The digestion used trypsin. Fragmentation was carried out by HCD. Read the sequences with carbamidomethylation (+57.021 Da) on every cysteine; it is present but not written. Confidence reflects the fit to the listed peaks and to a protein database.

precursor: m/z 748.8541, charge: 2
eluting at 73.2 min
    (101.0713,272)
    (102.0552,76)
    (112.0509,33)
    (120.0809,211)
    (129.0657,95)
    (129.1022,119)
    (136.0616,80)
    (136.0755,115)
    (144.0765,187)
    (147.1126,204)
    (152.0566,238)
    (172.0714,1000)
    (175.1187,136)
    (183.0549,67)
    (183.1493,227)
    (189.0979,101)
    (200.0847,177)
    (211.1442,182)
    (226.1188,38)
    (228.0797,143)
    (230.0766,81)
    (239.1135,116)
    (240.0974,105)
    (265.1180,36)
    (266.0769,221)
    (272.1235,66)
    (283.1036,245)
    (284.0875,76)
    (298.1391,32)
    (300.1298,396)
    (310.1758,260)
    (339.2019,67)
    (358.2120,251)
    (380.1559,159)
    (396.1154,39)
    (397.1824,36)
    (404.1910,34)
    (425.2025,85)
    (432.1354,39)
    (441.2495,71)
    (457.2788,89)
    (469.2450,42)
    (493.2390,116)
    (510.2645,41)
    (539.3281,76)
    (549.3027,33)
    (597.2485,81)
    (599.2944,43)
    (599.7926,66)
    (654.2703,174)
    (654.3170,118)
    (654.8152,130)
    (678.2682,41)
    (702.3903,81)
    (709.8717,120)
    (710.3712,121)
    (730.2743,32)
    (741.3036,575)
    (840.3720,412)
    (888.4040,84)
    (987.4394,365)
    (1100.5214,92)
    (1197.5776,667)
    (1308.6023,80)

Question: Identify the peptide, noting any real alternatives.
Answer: [Carbamyl]-QQPLFVSGGDDYK
Reliability: near certain

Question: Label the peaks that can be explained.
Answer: 172.0714 = b1, 1197.5776 = y11, 741.3036 = y7, 840.3720 = y8, 300.1298 = b2, 987.4394 = y9, 101.0713 = imm. Q, 310.1758 = y2, 358.2120 = int(PLF), 283.1036 = b2-17, 183.1493 = int(PL-28), 120.0809 = imm. F, 147.1126 = y1, 144.0765 = a1, 211.1442 = int(PL), 654.2703 = y6, 380.1559 = b3-17, 654.8152 = y12-18^2+ isotope, 129.1022 = y1-18, 654.3170 = y12-18^2+, 493.2390 = b4-17, 136.0755 = imm. Y, 1100.5214 = y10, 457.2788 = int(PLFV), 425.2025 = y3, 230.0766 = int(GGD), 597.2485 = y5, 1308.6023 = y12-17, 339.2019 = int(QPL), 599.2944 = y11^2+, 510.2645 = b4, 226.1188 = int(QP), 397.1824 = b3

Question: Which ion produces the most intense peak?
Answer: m/z 172.0714: b1, the first residue (Q), charge 1+.